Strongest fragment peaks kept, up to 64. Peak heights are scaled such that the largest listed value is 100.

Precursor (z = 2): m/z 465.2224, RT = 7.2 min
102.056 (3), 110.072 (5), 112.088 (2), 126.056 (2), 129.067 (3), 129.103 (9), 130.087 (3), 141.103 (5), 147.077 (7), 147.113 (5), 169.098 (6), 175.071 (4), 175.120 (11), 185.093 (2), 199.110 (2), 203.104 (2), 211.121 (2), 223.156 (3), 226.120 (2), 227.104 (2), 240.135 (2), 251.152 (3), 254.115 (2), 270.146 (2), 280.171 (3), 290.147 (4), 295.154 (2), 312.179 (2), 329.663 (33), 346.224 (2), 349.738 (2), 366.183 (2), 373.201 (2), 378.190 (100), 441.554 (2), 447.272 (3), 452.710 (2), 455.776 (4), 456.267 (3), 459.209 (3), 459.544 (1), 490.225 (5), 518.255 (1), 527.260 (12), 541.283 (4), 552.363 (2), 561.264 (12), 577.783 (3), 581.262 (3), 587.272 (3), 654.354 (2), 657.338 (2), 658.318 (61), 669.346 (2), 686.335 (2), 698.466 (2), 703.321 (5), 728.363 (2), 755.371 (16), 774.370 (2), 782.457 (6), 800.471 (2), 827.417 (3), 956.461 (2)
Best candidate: SSPPAAEDR
Match probability: 99%
Molecular formula: C37H60N12O16; Source protein: Serine O-acetyltransferase (cysE, Q72EB6); Protein's organism: Nitratidesulfovibrio vulgaris; Observed mass: 928.430 Da; Order not shown by the fragments: A6-E7
Ions assigned: imm(E) (102.056), imm(R-NH3) (112.088), internal-PA-CO (141.103), a2 (147.077), internal-PA (169.098), b2 (175.071), y1 (175.120), internal-SP (185.093), internal-PAA (240.135), b3-H2O (254.115), y2 (290.147), y6^2 (329.663), y7^2 (378.190), y4 (490.225), y5 (561.264), internal-PPAAED (581.262), y6 (658.318), y7 (755.371)

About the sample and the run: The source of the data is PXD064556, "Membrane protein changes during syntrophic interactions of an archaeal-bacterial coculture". Species listed for the study: Nitratidesulfovibrio vulgaris str. Hildenborough and Methanococcus maripaludis S2. Sample details: material: whole cells; medium: CCMA medium, anaerobic, 37 °C; time: stationary phase. Protease for the digest: trypsin. Peptides were fragmented with HCD and the spectra were recorded on Orbitrap Exploris 480.